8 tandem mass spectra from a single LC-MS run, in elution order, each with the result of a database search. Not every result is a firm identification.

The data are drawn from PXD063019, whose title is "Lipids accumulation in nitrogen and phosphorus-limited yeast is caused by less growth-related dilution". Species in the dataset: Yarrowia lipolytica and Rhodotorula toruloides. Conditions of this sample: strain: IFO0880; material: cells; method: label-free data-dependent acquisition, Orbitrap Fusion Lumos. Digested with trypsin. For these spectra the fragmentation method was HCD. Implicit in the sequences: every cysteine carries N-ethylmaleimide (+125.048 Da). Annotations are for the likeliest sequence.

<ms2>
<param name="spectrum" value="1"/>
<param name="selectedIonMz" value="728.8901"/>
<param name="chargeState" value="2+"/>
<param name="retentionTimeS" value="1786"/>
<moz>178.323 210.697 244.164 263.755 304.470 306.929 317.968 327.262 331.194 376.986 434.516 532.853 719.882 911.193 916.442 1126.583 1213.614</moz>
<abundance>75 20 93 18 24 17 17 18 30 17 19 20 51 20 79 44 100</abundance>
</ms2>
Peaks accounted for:
244.164 → y2 +PK
331.194 → y3 +S
916.442 → b9
1126.583 → b11 +PL
1213.614 → b12 +S
719.882 → precursor-H2O 2+
Candidates:
- IRDSAASTNPLSPK (60%)

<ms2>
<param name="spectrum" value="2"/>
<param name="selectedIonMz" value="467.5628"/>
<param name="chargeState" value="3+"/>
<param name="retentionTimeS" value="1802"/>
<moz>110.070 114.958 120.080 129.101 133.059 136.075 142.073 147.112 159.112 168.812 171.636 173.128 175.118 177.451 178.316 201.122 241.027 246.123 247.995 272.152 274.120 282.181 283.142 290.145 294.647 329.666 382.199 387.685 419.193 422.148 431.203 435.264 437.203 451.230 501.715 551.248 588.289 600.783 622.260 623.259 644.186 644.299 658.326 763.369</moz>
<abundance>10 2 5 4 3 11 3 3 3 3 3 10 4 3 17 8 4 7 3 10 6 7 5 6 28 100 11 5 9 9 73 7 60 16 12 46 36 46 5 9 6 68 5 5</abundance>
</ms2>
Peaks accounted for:
290.145 → y2 +RD
658.326 → y5 +PRD
329.666 → y5 2+
501.715 → y8 2+ +NDD
551.248 → y9 2+ +V
600.783 → y10 2+ +V
644.299 → y11 2+ +S
201.122 → b2 +LS
282.181 → b3-H2O
173.128 → a2
Candidates:
- LSVVNDDPRDRD (98%)
PTMs: none | Elemental formula: C56H93N19O23 | Calculated monoisotopic mass: 1399.6692 Da | Explained intensity: 44% | Cleavages seen: 6 of 11 | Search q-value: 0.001

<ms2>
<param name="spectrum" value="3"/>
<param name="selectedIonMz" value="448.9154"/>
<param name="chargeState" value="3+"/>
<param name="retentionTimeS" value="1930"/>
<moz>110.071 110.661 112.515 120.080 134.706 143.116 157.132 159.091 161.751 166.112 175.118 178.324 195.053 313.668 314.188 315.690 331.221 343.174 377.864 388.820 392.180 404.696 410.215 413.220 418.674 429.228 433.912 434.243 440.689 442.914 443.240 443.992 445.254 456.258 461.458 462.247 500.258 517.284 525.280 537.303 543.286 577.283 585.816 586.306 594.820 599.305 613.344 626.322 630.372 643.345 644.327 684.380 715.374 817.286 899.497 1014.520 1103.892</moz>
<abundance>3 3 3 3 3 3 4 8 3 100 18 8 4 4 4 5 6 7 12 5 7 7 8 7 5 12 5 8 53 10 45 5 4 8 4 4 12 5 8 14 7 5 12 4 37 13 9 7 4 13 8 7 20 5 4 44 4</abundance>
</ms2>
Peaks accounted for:
175.118 → y1 +R
331.221 → y2 +R
166.112 → y2 2+
517.284 → y4 +AD
630.372 → y5 +L
315.690 → y5 2+
445.254 → y8 2+ +STA
537.303 → y10 2+ +AI
594.820 → y11 2+ +D
343.174 → b3 +RDA
456.258 → b4 +I
543.286 → b5 +S
644.327 → b6 +T
715.374 → b7 +A
899.497 → b9 +LA
1014.520 → b10 +D
585.816 → b11 2+ +R
314.188 → y2-NH3
429.228 → y3-NH3
500.258 → y4-NH3
613.344 → y5-NH3
684.380 → y6-NH3
586.306 → y11-NH3 2+
525.280 → b5-H2O
626.322 → b6-H2O
313.668 → b6-H2O 2+
442.914 → precursor-H2O 3+
443.240 → precursor-NH3 3+
Candidates:
- RDAISTALADRR (99%)
PTMs: none | Elemental formula: C54H97N21O19 | Calculated monoisotopic mass: 1343.7270 Da | Explained intensity: 66% | Cleavages seen: 11 of 11 | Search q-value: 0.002

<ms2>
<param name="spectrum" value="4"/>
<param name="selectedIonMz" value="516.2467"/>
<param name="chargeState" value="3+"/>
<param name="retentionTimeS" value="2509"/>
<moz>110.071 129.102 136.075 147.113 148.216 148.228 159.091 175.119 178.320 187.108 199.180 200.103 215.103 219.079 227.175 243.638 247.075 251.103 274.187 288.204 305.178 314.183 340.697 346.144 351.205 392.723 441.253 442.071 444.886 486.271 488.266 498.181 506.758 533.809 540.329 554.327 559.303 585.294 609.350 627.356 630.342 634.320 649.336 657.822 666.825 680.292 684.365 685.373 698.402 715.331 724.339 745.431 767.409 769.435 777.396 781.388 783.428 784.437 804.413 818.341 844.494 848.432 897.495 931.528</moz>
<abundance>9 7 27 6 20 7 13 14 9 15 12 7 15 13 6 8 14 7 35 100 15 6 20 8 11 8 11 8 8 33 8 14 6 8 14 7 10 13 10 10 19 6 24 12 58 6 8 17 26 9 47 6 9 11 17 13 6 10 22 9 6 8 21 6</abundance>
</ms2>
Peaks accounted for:
147.113 → y1 +K
585.294 → y11 2+
666.825 → y12 2+ +Y
444.886 → y12 3+
724.339 → y13 2+ +D
215.103 → b2 +VD
129.102 → y1-H2O
657.822 → y12-H2O 2+
715.331 → y13-H2O 2+
187.108 → a2
110.071 → imm(H)
136.075 → imm(Y)
Candidates:
- VDYGHTEVAAHYGK (40%)

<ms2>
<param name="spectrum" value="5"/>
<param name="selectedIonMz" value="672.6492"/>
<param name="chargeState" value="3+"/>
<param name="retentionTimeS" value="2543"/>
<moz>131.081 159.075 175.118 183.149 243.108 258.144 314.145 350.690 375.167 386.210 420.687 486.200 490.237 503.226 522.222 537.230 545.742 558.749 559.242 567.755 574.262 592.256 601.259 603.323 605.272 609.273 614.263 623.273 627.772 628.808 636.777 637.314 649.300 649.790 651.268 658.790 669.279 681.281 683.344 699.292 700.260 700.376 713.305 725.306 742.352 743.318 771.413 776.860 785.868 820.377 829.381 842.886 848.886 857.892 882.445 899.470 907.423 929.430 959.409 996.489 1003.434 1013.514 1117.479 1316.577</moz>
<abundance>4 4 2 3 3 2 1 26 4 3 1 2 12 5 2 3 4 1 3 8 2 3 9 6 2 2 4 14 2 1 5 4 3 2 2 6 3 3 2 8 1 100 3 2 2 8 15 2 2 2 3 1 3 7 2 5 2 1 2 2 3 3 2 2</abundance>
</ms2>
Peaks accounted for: no ion series assigned
Candidates: unknown

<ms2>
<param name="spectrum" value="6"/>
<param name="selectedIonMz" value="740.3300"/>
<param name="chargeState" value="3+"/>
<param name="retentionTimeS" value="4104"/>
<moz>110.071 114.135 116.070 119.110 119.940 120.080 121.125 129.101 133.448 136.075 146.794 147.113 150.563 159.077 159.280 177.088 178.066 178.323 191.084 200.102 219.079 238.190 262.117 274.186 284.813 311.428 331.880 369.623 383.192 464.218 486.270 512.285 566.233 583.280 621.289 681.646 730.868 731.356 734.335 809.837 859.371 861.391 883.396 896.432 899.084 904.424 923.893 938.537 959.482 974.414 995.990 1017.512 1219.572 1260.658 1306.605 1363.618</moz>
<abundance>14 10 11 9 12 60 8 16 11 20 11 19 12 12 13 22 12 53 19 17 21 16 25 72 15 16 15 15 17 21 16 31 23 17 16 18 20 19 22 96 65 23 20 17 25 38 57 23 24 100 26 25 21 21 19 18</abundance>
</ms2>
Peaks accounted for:
274.186 → y2 +VR
486.270 → y4 +PD
809.837 → y14 2+
859.371 → y15 2+ +V
923.893 → y16 2+ +E
974.414 → y17 2+ +T
159.077 → b2 +AS
734.335 → precursor-H2O 3+
110.071 → imm(H)
Candidates:
- ASLTEVDMSAEAMEHMPDVR (90%)
PTMs: none | Elemental formula: C90H147N25O34S3 | Calculated monoisotopic mass: 2217.9704 Da | Explained intensity: 32% | Cleavages seen: 7 of 19 | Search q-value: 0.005

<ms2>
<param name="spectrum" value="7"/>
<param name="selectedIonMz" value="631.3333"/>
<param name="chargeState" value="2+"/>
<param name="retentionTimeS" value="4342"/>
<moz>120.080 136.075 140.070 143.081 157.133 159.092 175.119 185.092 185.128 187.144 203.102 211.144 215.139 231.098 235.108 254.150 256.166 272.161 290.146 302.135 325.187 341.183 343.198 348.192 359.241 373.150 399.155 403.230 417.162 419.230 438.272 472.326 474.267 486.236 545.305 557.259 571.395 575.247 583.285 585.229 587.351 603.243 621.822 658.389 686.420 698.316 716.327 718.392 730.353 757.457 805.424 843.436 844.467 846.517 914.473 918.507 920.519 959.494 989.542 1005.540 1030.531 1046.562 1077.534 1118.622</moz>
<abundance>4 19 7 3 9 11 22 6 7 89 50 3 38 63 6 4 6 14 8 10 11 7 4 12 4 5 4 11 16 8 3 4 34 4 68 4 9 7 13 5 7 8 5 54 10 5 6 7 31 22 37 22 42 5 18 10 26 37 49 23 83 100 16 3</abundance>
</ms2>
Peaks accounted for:
175.119 → y1 +R
583.285 → y5
730.353 → y6 +F
843.436 → y7 +L
914.473 → y8 +A
1077.534 → y9 +Y
185.128 → b2 +AL
348.192 → b3 +Y
419.230 → b4 +A
1030.531 → b9
157.133 → a2
120.080 → imm(F)
136.075 → imm(Y)
Candidates:
- ALYALFSTYGR (85%)
PTMs: none | Elemental formula: C60H88N14O16 | Calculated monoisotopic mass: 1260.6503 Da | Explained intensity: 21% | Cleavages seen: 7 of 10 | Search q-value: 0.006

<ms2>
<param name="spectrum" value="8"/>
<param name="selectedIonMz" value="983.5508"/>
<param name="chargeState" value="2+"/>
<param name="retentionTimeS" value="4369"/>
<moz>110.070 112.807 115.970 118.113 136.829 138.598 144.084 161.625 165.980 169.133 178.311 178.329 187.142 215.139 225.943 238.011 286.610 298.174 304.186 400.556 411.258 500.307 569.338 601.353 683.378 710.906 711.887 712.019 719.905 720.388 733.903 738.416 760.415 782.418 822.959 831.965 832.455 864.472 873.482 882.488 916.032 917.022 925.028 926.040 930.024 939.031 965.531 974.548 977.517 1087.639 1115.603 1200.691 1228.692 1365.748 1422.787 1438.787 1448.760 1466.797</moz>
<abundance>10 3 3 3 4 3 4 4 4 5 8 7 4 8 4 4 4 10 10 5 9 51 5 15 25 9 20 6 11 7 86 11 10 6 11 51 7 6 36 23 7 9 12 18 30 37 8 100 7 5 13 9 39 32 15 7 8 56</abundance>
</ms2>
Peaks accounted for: no ion series assigned
Candidates: no confident match